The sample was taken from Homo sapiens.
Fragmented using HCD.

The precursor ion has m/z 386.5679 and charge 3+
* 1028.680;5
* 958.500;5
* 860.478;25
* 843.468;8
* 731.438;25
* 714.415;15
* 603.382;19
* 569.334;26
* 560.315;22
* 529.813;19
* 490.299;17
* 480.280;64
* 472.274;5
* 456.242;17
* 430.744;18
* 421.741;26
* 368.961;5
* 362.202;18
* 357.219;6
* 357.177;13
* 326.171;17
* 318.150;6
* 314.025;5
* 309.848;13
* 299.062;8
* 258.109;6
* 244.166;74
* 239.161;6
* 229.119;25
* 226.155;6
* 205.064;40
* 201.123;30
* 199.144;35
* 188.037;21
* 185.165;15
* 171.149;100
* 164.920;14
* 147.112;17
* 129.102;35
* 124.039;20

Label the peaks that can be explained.
y1 +K = 147.112, y3 +SQ = 362.202, y4 +K = 490.299, y5 +I = 603.382, y6 +Q = 731.438, y7 +E = 860.478, y7^2+ = 430.744, y8^2+ +V = 480.280, y9^2+ +V = 529.813, b2 +VV = 199.144, y1-18 = 129.102, y6-17 = 714.415, y6-18^2+ = 357.219, y7-17 = 843.468, y7-18^2+ = 421.741, a2 = 171.149, VE-28 internal = 201.123, VE internal = 229.119, EQ internal = 258.109, VEQ internal = 357.177, VVEQ internal = 456.242

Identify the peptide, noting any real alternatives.
VVVEQIKSQK
Est. probability: 0.99